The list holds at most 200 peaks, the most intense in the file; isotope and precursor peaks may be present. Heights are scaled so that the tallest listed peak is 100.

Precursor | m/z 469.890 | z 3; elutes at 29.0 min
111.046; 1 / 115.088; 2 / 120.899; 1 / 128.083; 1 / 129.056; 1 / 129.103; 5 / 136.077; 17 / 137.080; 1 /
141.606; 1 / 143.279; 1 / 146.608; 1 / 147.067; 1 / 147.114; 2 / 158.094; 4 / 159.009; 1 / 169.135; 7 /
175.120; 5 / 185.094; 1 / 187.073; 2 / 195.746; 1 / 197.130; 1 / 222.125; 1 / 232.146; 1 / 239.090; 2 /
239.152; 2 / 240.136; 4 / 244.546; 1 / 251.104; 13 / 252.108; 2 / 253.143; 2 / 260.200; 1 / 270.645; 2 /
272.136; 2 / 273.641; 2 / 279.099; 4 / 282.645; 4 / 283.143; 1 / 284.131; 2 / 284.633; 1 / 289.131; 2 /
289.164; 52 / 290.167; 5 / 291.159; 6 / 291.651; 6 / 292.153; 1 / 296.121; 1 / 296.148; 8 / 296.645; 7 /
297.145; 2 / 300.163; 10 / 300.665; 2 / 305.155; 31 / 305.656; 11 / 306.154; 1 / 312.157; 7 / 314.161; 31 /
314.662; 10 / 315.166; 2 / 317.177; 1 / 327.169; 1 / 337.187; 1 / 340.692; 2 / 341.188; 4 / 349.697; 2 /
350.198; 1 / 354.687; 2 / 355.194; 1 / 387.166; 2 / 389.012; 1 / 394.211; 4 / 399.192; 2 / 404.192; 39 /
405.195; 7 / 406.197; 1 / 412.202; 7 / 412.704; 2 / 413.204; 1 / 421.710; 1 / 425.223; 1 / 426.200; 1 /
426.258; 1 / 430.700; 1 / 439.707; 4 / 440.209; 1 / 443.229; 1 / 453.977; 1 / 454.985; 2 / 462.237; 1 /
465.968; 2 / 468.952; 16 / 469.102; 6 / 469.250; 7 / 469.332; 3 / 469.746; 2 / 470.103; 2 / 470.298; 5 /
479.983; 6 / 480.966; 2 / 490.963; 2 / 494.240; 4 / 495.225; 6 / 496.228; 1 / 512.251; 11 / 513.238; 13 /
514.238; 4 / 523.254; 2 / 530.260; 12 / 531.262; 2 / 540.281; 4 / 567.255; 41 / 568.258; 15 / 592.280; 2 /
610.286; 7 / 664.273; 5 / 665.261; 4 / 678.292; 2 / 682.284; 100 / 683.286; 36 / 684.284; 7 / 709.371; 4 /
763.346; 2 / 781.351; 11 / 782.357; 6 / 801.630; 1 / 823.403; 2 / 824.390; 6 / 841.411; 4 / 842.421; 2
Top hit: QKGESPVDYDGGR
Match confidence: 99%
Monoisotopic mass: 1406.6426 Da
Intensity explained: 76%
Bonds covered: 8 of 12
Organism: Homo sapiens
Interpreted peaks:
136.077,immonium Y
137.080,immonium Y 13C
158.094,y1-NH3
169.135,int(PV-CO)
175.120,y1
185.094,int(SP)
187.073,int(GE)
197.130,int(PV)
239.152,b2-H2O
240.136,b2-NH3
251.104,int(DY-CO)
252.108,int(DY-CO) 13C
272.136,y3-NH3
279.099,int(DY)
284.131,y5++
284.633,y5++ 13C
289.164,y3
290.167,y3 13C
305.155,b6-H2O++
305.656,b6-H2O++ 13C
312.157,int(PVD)
314.161,b6++
314.662,b6++ 13C
315.166,int(KGE)
354.687,b7-H2O++
387.166,y4-NH3
399.192,int(SPVD)
404.192,y4
405.195,y4 13C
406.197,y4 13C2
412.202,b8-H2O++
412.704,b8-H2O++ 13C
413.204,int(ESPV)
426.200,b4-NH3
430.700,y8-H2O++
439.707,y8++
440.209,y8++ 13C
443.229,b4
512.251,b5-H2O
513.238,b5-NH3
514.238,b5-NH3 13C
530.260,b5
531.262,b5 13C
567.255,y5
568.258,y5 13C
610.286,b6-NH3
664.273,y6-H2O
665.261,y6-NH3
682.284,y6
683.286,y6 13C
684.284,y6 13C2
763.346,y7-H2O
781.351,y7
782.357,y7 13C
823.403,b8-H2O
824.390,b8-NH3
841.411,b8
842.421,b8 13C

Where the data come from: The sample was taken from Homo sapiens. MS2 fragmentation method: HCD.